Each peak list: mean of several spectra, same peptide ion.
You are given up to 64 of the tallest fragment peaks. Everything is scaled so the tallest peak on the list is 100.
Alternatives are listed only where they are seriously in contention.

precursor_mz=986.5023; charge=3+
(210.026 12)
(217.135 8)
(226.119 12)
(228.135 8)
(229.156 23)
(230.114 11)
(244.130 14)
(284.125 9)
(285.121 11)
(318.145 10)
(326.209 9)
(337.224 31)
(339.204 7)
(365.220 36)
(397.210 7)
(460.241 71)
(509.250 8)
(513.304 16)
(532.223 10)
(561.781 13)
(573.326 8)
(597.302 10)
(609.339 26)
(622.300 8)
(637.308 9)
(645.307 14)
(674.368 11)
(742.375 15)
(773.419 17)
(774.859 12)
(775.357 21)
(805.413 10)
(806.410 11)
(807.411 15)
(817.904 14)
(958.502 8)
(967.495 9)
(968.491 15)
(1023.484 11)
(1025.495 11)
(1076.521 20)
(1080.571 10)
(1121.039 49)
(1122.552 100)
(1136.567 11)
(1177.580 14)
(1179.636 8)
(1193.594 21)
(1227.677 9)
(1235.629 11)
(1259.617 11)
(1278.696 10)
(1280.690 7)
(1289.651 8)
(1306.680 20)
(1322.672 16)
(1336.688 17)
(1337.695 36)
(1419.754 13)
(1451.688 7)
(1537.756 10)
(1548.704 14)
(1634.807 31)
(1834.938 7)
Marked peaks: 460.24 (y4); 573.33 (y5); 674.37 (y6); 805.41 (y7); 968.49 (y8); 1025.50 (y9); 1122.55 (y10); 561.78 (y10^2); 1235.63 (y11); 1322.67 (y12); 1451.69 (y13); 967.50 (y27^3); 509.25 (b5); 637.31 (b6); 807.41 (b8); 1023.48 (b10); 1136.57 (b11); 1193.59 (b12); 597.30 (b12^2); 1306.68 (b13); 1419.75 (b14); 1634.81 (y15-17); 817.90 (y15-17^2); 1289.65 (b13-17); 958.50 (b19-17^2); 1278.70 (a13); 228.14 (int. NI); 318.15 (int. PGY)
Candidates:
#1 GHSNIQGLTDLGLLSQ[Deamidated]SLPGYMTLPSEK [99%]
Modified residues: deamidation on Q16 | Theoretical neutral mass: 2956.4852 Da | Protein match: Formate dehydrogenase-O major subunit (fdoG, P32176) | Species: Escherichia coli | Order not shown by the fragments: H2-I5, G7-L8, T9-D10, P25-K28

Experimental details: Sample: Escherichia coli. Fragmentation used: HCD.